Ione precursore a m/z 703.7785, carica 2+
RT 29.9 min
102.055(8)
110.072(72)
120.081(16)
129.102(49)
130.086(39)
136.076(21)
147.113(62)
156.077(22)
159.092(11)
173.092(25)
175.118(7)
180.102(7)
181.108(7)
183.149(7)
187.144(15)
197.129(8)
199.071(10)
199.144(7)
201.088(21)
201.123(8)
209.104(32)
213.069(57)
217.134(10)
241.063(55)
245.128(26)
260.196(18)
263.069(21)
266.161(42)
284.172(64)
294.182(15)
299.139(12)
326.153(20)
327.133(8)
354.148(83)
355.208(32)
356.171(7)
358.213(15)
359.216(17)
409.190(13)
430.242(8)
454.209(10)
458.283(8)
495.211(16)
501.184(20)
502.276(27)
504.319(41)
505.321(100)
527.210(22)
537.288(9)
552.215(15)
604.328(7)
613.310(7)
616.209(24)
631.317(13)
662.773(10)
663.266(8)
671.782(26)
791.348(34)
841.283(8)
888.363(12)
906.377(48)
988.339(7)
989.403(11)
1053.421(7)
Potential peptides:
1. C[+39.9949]PLM[+15.9949]DC[+57.0215]EFAHK 0.75
Neutral mass: 1405.542 Da
Ions assigned:
m/z 102.055: imm E
m/z 110.072: imm H
m/z 120.081: imm F
m/z 129.102: y(1)-H2O
m/z 130.086: y(1)-NH3
m/z 147.113: y(1)
m/z 181.108: int. AH-CO
m/z 209.104: int. AH
m/z 213.069: a(2)
m/z 241.063: b(2)
m/z 263.069: int. M[+15.9949]D
m/z 266.161: y(2)-H2O
m/z 284.172: y(2)
m/z 326.153: a(3)
m/z 354.148: b(3)
m/z 355.208: y(3)
m/z 356.171: int. FAH
m/z 495.211: y(8)-CH4SO++
m/z 501.184: b(4)
m/z 502.276: y(4)
m/z 527.210: y(8)++
m/z 552.215: b(5)-CH4SO
m/z 613.310: y(5)-H2O
m/z 616.209: b(5)
m/z 631.317: y(5)
m/z 671.782: p-CH4SO++
m/z 791.348: y(6)
m/z 841.283: b(7)-CH4SO
m/z 888.363: y(7)-H2O
m/z 906.377: y(7)
m/z 1053.421: y(8)

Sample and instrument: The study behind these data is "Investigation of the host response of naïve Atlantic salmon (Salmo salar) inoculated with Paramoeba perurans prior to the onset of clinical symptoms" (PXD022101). Derived from Salmo salar. Recorded for this sample: material: blood serum. Digestion protease: trypsin. Instrument: Q Exactive (fragmentation by HCD).